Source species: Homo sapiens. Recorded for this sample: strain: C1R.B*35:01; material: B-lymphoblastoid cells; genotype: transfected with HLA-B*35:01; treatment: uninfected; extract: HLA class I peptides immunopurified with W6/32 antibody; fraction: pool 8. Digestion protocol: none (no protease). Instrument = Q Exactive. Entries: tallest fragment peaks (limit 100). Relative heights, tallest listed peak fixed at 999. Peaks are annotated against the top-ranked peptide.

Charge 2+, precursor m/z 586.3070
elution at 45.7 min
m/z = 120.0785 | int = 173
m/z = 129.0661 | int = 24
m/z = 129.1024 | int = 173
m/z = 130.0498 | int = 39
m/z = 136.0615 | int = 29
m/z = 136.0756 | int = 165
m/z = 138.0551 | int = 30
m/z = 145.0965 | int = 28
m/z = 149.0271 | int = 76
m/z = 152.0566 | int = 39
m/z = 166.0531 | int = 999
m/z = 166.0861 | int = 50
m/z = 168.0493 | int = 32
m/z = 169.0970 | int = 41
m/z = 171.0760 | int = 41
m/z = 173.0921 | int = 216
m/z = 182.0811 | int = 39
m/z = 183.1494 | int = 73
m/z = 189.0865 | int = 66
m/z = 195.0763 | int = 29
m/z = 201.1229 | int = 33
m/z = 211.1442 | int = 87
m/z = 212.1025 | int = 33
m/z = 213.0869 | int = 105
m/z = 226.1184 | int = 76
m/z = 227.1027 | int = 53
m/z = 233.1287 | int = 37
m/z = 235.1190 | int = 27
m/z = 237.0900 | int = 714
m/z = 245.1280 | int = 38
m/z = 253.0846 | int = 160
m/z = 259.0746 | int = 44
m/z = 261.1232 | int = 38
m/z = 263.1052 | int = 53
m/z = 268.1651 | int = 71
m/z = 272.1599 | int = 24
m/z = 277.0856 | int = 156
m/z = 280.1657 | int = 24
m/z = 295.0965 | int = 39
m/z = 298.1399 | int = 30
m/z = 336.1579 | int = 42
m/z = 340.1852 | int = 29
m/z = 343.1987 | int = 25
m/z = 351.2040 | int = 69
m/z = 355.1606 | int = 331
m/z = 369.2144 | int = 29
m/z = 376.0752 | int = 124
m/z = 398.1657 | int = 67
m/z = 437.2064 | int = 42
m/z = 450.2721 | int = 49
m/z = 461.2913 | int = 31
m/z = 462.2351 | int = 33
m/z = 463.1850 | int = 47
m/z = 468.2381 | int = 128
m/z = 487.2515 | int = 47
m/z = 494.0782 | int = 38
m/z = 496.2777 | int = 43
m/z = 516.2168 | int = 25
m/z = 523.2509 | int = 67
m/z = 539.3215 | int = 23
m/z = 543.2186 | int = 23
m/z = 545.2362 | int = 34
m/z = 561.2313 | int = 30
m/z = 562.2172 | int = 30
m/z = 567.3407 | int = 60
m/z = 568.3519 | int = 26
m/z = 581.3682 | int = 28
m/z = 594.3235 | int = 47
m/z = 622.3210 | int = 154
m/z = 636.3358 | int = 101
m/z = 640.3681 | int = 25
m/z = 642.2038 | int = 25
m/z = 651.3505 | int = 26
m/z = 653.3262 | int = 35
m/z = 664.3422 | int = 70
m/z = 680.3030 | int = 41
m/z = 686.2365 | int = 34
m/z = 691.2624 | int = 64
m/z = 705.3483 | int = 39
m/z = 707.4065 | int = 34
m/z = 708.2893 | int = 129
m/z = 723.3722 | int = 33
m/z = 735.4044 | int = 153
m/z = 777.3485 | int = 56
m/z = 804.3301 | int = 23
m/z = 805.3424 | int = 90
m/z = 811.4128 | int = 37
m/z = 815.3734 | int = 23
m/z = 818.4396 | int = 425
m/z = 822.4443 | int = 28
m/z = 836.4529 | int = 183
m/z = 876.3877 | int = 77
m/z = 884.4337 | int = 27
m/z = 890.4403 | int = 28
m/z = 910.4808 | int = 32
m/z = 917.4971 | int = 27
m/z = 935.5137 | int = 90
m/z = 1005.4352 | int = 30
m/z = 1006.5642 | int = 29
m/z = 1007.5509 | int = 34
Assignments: 166.0531 (y(1)), 237.0900 (y(2)), 336.1579 (y(3)), 437.2064 (y(4)), 211.1442 (b(2)), 340.1852 (b(3)), 636.3358 (b(6)), 735.4044 (b(7)), 836.4529 (b(8)), 935.5137 (b(9)), 1006.5642 (b(10)), 173.0921 (y(2)-CH4SO), 272.1599 (y(3)-CH4SO), 640.3681 (y(7)-CH4SO), 818.4396 (b(8)-H2O), 917.4971 (b(9)-H2O), 183.1494 (a(2)), 707.4065 (a(7)), 268.1651 (int PAV), 355.1606 (int PEQ), 369.2144 (int PAVT), 523.2509 (int PEQPA), 539.3215 (int PAVTVA), 622.3210 (int PEQPAV)
Match: LPEQPAVTVAM(ox)
Assignment confidence: high, 99%
Modified residues: oxidation on M11
Molecular formula: C51H86N12O17S
Mass error: +3.4 ppm
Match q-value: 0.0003
Protein: Protein SON (SON, P18583)
Order not fixed by the main ion series: L1-P2, Q4-A6
Another precursor seems to contribute: YPQGDFPAEM(ox) [z=2] - 261.1232 (b(2)), 295.0965 (y(2)), 463.1850 (y(4)), 561.2313 (b(5)), 876.3877 (b(8)), 1005.4352 (b(9))